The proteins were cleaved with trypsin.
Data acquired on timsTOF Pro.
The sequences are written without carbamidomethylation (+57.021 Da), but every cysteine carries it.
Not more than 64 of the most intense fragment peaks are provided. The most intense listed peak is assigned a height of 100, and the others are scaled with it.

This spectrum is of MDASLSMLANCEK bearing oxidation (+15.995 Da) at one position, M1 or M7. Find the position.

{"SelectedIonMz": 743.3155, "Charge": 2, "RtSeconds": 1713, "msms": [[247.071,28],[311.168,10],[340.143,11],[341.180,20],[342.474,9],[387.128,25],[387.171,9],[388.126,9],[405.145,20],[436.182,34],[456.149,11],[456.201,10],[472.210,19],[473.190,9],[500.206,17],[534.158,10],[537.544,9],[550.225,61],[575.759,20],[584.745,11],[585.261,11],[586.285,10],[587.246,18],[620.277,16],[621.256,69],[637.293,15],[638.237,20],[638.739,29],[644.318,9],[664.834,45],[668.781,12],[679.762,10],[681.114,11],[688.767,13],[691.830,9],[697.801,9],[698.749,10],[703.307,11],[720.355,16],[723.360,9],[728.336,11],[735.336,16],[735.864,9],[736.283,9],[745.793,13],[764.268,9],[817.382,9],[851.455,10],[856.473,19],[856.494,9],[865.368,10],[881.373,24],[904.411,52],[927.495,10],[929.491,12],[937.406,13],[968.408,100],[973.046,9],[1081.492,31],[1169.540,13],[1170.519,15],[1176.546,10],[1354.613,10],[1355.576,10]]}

The modification is placed on M7, which gives MDASLSM(ox)LANCEK. With the modification on M7 there is a fit to b(2) at 247.071, y(8) at 968.408 and y(9) at 1081.492; with it on M1 there is not.

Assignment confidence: 99%
Labelled peaks: 247.071: b(2); 387.128: b(4)-H2O; 405.145: b(4); 436.182: y(3); 500.206: b(5)-H2O; 550.225: y(4); 575.759: y(10)-H2O(2+); 587.246: b(6)-H2O; 620.277: y(11)(2+); 621.256: y(5); 668.781: y(12)-H2O(2+); 817.382: y(7)-CH4SO; 865.368: b(8); 881.373: y(7); 904.411: y(8)-CH4SO; 968.408: y(8); 1081.492: y(9); 1354.613: y(12)